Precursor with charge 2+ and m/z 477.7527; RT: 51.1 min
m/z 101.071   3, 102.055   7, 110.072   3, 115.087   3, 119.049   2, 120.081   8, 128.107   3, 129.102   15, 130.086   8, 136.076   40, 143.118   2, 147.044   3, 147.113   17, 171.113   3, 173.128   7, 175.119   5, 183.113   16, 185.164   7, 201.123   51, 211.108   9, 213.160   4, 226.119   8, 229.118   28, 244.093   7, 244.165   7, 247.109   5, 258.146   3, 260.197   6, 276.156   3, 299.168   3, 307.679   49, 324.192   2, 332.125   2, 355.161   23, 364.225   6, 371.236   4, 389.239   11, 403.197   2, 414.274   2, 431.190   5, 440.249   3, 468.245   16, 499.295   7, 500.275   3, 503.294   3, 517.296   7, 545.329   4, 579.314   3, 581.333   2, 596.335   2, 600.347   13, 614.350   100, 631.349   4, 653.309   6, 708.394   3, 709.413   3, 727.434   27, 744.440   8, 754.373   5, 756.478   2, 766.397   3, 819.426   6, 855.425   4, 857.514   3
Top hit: VTAEYFPK, 90%
Monoisotopic mass: 953.4858 Da | Matched intensity: 30% | Bonds covered: 4 of 7 | Residues whose order the peaks leave open: A3-F6
Peak identities:
Imm-E: 102.055
Imm-F: 120.081
y1-H2O: 129.102
y1-NH3: 130.086
Imm-Y: 136.076
y1: 147.113
a2: 173.128
b2-H2O: 183.113
b2: 201.123
y2: 244.165
y6: 754.373
y7: 855.425
Probably mixed in: EVLPQEIK (2+), giving b2 229.118, y2 260.197, y3 389.239, y4 517.296, y5 614.350, y6 727.434

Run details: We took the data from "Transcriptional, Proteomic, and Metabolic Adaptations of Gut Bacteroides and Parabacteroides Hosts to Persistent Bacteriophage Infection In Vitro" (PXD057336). Digestion was done with trypsin. Mass spectrometer Orbitrap Exploris 480, fragmentation HCD.